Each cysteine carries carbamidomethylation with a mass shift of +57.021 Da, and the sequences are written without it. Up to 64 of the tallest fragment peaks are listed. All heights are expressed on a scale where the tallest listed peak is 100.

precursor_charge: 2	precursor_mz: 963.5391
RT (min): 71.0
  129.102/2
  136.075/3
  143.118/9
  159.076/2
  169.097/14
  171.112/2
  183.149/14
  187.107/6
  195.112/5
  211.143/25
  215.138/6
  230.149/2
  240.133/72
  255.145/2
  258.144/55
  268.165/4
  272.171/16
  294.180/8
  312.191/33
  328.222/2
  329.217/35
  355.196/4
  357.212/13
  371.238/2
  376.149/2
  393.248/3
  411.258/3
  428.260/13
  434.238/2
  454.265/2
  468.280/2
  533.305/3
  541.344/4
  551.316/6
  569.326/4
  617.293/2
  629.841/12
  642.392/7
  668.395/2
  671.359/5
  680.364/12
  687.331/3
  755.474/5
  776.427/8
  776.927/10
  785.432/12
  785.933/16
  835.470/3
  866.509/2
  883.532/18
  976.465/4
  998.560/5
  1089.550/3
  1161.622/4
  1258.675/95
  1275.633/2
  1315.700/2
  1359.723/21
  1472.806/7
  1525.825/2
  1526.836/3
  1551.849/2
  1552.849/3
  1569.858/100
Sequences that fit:
* VSAVPLTPYDQLTIGVPR, 99%
Chemical formula: C88H144N22O26 | Share of listed intensity explained: 94% | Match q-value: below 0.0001 | Protein: NAD(P) transhydrogenase, mitochondrial (LOC116305171, A0A6P8IV90) | Protein positions: 67-84 | Observed mass: 1925.064 Da | Residues whose order the peaks leave open: V1-S2, P17-R18
Peaks accounted for:
272.171	y2
371.238	y3
428.260	y4
541.344	y5
642.392	y6
755.474	y7
883.532	y8
998.560	y9
1161.622	y10
1258.675	y11
629.841	y11²⁺
1359.723	y12
680.364	y12²⁺
1472.806	y13
1569.858	y14
785.432	y14²⁺
187.107	b2
258.144	b3
357.212	b4
454.265	b5
668.395	b7
255.145	y2-NH3
866.509	y8-NH3
671.359	y12-H2O²⁺
1551.849	y14-H2O
776.427	y14-H2O²⁺
169.097	b2-H2O
240.133	b3-H2O
230.149	a3
329.217	a4
143.118	int. AV-CO
159.076	int. SA
171.112	int. AV
183.149	int. PL-CO
211.143	int. PL
215.138	int. LT
268.165	int. AVP
294.180	int. PLT-H2O
312.191	int. PLT
328.222	int. LTI
355.196	int. SAVP
376.149	int. PYD
411.258	int. VPLT
617.293	int. PYDQL
687.331	int. PLTPYD
136.075	immonium Y
776.927	y14-H2O²⁺ iso1
785.933	y14²⁺ iso1
1552.849	y14-H2O iso1

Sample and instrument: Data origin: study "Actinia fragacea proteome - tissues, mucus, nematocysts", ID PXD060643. Sampled organism(s): Actinia fragacea. Conditions of this sample: material: nematocysts; extract: SDT buffer protein extract, trypsin digest. enzyme=trypsin. Tandem mass spectra were obtained on Q Exactive HF.